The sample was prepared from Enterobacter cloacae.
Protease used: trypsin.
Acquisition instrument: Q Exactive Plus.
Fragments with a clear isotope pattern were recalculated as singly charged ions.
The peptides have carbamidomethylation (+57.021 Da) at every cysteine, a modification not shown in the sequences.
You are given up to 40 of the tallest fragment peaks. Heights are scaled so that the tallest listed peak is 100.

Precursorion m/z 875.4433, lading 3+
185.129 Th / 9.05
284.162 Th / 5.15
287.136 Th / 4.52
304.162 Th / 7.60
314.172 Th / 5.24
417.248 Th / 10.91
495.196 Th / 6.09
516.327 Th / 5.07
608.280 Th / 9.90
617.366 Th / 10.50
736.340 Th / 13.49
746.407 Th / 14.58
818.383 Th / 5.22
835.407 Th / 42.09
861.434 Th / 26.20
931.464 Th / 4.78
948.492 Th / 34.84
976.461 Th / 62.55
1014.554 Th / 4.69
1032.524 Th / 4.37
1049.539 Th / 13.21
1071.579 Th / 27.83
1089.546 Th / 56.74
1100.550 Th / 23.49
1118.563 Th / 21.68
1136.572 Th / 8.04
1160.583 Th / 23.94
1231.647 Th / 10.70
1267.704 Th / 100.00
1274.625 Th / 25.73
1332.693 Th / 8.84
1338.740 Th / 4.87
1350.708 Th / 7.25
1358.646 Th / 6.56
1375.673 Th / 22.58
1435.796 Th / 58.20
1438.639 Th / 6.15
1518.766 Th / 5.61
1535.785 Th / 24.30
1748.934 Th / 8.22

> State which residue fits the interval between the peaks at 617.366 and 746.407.
The two peaks differ by 129.041; this matches glutamate (E), residue mass 129.043.

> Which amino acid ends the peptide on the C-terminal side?
R = arginine.

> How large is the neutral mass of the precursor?
It comes to 2623.308 Da, via (m/z − 1.00728) × 3.

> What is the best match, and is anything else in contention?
{"NNEHIQVITSLTNALDDETVIER": "99%"}

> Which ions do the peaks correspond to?
185.129 = int. AL, 287.136 = y2-NH3, 304.162 = y2, 417.248 = y3, 495.196 = b4, 608.280 = b5, 617.366 = y5, 736.340 = b6, 746.407 = y6, 818.383 = b7-NH3, 835.407 = b7, 861.434 = y7, 931.464 = b8-NH3, 948.492 = b8, 976.461 = y8, 1049.539 = b9, 1089.546 = y9, 1118.563 = b10-H2O, 1136.572 = b10, 1160.583 = y10, 1231.647 = b11-H2O, 1274.625 = y11, 1332.693 = b12-H2O, 1350.708 = b12, 1358.646 = y12-NH3, 1375.673 = y12, 1518.766 = b14-NH3, 1535.785 = b14

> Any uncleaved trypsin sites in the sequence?
No, none.

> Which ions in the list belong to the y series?
y2, y3, y5, y6, y7, y8, y9, y10, y11 and y12.

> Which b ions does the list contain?
b4, b5, b6, b7, b8, b9, b10, b12 and b14.